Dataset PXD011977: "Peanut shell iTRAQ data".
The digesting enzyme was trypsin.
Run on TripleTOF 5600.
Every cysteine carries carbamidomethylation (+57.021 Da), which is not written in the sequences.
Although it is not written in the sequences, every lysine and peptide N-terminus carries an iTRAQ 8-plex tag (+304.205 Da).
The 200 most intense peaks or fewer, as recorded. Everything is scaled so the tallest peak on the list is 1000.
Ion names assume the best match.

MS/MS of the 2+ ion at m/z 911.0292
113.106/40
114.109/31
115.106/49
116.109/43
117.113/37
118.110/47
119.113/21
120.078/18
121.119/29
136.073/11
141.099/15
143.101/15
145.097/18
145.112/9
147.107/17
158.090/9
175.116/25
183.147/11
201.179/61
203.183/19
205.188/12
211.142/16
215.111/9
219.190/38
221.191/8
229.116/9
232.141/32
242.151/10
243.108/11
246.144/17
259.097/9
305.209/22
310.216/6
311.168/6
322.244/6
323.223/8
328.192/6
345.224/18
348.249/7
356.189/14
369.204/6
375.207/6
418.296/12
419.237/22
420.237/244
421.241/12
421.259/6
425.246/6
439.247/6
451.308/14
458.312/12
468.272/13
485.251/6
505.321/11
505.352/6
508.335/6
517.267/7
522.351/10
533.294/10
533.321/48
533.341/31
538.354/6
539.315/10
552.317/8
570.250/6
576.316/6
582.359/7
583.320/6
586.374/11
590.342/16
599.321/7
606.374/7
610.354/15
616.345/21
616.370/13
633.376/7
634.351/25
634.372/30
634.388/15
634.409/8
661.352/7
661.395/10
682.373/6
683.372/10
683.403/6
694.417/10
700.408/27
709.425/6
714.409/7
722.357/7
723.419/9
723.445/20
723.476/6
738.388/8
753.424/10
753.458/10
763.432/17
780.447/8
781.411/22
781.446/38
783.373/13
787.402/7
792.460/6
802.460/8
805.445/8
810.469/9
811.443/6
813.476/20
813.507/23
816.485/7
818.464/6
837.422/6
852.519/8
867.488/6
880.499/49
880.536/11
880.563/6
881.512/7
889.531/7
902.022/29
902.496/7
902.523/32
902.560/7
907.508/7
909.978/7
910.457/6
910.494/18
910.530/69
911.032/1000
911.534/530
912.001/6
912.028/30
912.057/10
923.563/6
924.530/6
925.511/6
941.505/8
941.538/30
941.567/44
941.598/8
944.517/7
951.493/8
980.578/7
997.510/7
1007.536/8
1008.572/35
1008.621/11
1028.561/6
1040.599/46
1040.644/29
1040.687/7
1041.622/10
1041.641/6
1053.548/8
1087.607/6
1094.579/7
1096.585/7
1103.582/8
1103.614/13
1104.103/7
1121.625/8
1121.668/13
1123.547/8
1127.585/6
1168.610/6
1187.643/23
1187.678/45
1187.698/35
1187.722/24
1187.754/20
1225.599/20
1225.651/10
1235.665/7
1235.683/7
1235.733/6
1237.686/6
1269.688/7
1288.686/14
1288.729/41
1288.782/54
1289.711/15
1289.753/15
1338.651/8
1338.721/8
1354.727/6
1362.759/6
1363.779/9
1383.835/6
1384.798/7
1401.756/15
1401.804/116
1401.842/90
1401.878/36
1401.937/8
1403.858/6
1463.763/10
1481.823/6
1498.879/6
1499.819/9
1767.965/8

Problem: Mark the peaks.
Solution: y(1) (175.116); y(2) (232.141); y(3) (345.224); y(4) (458.312); y(5) (586.374); y(6) (700.408); y(7) (813.507); y(8) (941.538); y(10) (1187.698); y(11) (1288.729); y(12) (1401.804); b(1) (420.237); b(2) (533.321); b(3) (634.372); b(4) (781.446); b(5) (880.499); b(6) (1008.572); b(7) (1121.668); b(8) (1235.683); b(9) (1363.779); y(1)-NH3 (158.090); y(2)-NH3 (215.111); y(3)-NH3 (328.192); y(6)-NH3 (683.372); y(8)-NH3 (924.530); y(12)-H2O (1383.835); y(12)-NH3 (1384.798); b(3)-H2O (616.370); b(4)-H2O (763.432); a(2) (505.321); a(3) (606.374); a(5) (852.519); a(6) (980.578); precursor-H2O^2 (902.022); precursor^2 (911.032); internal-QL (242.151); internal-NQ (243.108); reporter (113.106); reporter (114.109); reporter (115.106); reporter (116.109); reporter (117.113); reporter (118.110); reporter (119.113); reporter (121.119); b(1)+i (421.241); precursor-H2O^2+i (902.523); precursor^2+i (911.534); precursor^2+2i (912.028)

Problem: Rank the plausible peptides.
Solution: DLTFVQLNQLIGR - high

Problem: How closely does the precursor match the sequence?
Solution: Computed m/z 911.0304, giving -1.3 ppm error.

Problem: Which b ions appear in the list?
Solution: b1, b2, b3, b4, b5, b6, b7, b8 and b9.

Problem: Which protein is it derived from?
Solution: Peptidase M16C associated domain-containing protein (Ahy_A09g044769, A0A445BKQ6), residues 699 to 711 (not unique: other genes encoding it, 1).